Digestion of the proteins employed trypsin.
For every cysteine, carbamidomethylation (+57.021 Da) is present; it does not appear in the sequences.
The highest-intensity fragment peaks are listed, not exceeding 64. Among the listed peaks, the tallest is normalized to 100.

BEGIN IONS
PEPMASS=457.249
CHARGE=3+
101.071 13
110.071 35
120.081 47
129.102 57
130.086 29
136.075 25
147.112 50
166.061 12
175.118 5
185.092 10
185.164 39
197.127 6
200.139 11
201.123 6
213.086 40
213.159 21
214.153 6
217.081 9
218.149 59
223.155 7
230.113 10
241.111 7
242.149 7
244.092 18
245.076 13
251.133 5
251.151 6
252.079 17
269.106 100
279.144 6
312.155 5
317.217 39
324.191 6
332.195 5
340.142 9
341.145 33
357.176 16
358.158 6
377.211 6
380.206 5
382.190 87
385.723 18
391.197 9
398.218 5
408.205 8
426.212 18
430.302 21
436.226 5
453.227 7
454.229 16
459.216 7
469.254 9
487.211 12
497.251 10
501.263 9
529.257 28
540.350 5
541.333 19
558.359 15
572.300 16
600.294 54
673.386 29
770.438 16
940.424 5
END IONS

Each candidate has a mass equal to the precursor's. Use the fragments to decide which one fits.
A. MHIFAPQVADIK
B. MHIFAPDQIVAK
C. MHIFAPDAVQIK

B = MHIFAPDQIVAK.

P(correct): 0.99
Fragment annotation: 269.106 -> b2 | 382.190 -> b3 | 218.149 -> y2 | 129.102 -> y1-H2O | 600.294 -> b5 | 147.112 -> y1 | 120.081 -> imm F | 213.086 -> internal PD | 317.217 -> y3 | 185.164 -> internal IV-CO | 110.071 -> imm H | 341.145 -> internal PDQ | 673.386 -> y6 | 130.086 -> y1-NH3 | 529.257 -> b4 | 430.302 -> y4 | 213.159 -> internal IV | 541.333 -> y5-NH3 | 244.092 -> internal DQ | 385.723 -> y7(2+) | 770.438 -> y7 | 357.176 -> internal DQI | 572.300 -> a5 | 454.229 -> internal PDQI | 558.359 -> y5 | 101.071 -> imm Q | 200.139 -> y2-H2O | 185.092 -> internal PD-CO | 501.263 -> a4 | 469.254 -> internal HIFA | 241.111 -> a2 | 223.155 -> internal HI-CO | 242.149 -> internal QI | 214.153 -> internal QI-CO | 377.211 -> y7-NH3(2+) | 251.151 -> internal HI | 201.123 -> y2-NH3 | 398.218 -> internal HIF | 940.424 -> b8 | 332.195 -> internal IFA